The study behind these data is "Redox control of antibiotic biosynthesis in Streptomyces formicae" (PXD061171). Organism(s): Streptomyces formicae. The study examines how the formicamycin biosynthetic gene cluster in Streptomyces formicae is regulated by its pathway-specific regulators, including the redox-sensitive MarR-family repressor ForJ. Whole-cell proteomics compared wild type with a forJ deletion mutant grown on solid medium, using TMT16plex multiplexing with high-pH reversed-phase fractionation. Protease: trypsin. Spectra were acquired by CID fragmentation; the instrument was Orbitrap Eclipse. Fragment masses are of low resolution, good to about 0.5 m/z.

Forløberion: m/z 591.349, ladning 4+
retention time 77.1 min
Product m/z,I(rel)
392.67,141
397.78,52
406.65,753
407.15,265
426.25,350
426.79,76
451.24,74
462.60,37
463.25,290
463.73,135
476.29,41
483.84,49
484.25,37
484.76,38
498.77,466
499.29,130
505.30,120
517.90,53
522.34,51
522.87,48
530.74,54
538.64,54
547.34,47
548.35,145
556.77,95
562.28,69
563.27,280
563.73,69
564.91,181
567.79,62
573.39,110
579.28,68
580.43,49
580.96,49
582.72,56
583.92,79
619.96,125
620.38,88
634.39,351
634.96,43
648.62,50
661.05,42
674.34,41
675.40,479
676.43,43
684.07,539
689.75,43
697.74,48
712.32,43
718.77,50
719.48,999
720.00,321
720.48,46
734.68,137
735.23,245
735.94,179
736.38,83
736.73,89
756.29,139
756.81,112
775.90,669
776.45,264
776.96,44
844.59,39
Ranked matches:
* [+304.2071]-AEGLHLAVTSIDK[+304.2071]FPR	0.99
Modifications: a TMTpro tag on the N-terminus and a TMTpro tag on K13
Share of listed intensity explained: 55%
Bonds covered: 8 of 15
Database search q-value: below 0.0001
Precursor neutral mass: 2361.367 Da
Identified fragments: 406.65 (b_5++); 426.25 (y_4++); 463.25 (b_6++); 498.77 (b_7++); 505.30 (b_2); 548.35 (b_8++); 562.28 (b_3); 620.38 (y_14+++); 634.39 (y_8++); 675.40 (b_4); 676.43 (b_4 13C); 684.07 (y_9++); 719.48 (y_10++); 756.29 (b_12++); 775.90 (y_11++)